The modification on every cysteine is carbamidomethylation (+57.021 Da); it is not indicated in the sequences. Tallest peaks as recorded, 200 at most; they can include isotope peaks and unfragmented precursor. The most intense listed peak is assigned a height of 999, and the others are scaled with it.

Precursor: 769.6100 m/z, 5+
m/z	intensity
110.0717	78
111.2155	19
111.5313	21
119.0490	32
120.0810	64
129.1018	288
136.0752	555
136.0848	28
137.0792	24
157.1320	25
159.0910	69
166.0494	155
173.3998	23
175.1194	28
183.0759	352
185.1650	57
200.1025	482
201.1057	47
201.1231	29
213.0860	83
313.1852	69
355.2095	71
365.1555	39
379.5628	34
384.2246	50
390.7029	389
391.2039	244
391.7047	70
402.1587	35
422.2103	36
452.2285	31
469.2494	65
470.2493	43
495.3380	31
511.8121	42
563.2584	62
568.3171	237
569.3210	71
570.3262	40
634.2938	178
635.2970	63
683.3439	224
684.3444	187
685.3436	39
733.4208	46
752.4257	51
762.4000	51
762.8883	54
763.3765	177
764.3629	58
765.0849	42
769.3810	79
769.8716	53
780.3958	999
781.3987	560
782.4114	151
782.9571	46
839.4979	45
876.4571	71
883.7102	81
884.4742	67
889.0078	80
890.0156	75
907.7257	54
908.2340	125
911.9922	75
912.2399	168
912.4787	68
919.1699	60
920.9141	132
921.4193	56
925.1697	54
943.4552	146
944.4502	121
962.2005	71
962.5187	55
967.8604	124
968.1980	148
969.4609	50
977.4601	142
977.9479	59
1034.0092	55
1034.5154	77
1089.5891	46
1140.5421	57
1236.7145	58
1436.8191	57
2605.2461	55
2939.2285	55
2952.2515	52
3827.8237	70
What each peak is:
- imm H, 110.0717
- y(1)-H2O, 129.1018
- imm Y, 136.0752
- imm Y M+1, 137.0792
- imm W, 159.0910
- b(2)-NH3, 183.0759
- b(2), 200.1025
- b(2) M+1, 201.1057
- y(2)-NH3, 201.1231
- int. PD, 213.0860
- b(3), 313.1852
- y(3), 355.2095
- b(4), 384.2246
- y(7)(2+), 390.7029
- y(7)(2+) M+1, 391.2039
- y(7)(2+) M+2, 391.7047
- int. TAND, 402.1587
- int. VNHA, 422.2103
- y(4)-NH3, 452.2285
- y(4), 469.2494
- y(4) M+1, 470.2493
- int. PDVNH, 563.2584
- y(5), 568.3171
- y(5) M+1, 569.3210
- y(5) M+2, 570.3262
- int. PDVNHA, 634.2938
- int. PDVNHA M+1, 635.2970
- y(6), 683.3439
- y(6) M+1, 684.3444
- y(6) M+2, 685.3436
- y(7)-H2O, 762.4000
- y(7)-NH3, 763.3765
- y(7), 780.3958
- y(7) M+1, 781.3987
- b(15)(2+), 782.9571
- y(16)(2+), 920.9141
- y(16)(2+) M+1, 921.4193
- b(26)(3+), 925.1697
- y(8), 943.4552
- y(8) M+1, 944.4502
- b(27)(3+), 967.8604
- b(27)(3+) M+1, 968.1980
- y(17)(2+), 977.4601
- y(18)(2+), 1034.0092
- y(18)(2+) M+1, 1034.5154
- y(20)(2+), 1140.5421
- b(14), 1436.8191
- y(23)-NH3, 2605.2461
Match: AQIALK(+42.01)LGVTANDVKNVIIWGNHSSTQYPDVNHAK, 0.85 / AQIALKLGVTANDVK(+42.01)NVIIWGNHSSTQYPDVNHAK, 0.05
Same sequence; the site is what is uncertain.
Modifications: acetylation on K6
Calculated monoisotopic mass: 3843.0068 Da
Mass error: +1.8 ppm
Intensity explained: 74%
Backbone bonds with an ion: 15 of 34
Taxon: Homo sapiens
Residues the ladder does not order: A1-Q2, L5-V14, N16-V17, W20-T26, H33-K35

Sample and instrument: The sample was sourced from Homo sapiens. The digestion used trypsin. The technique used to fragment the peptides was HCD.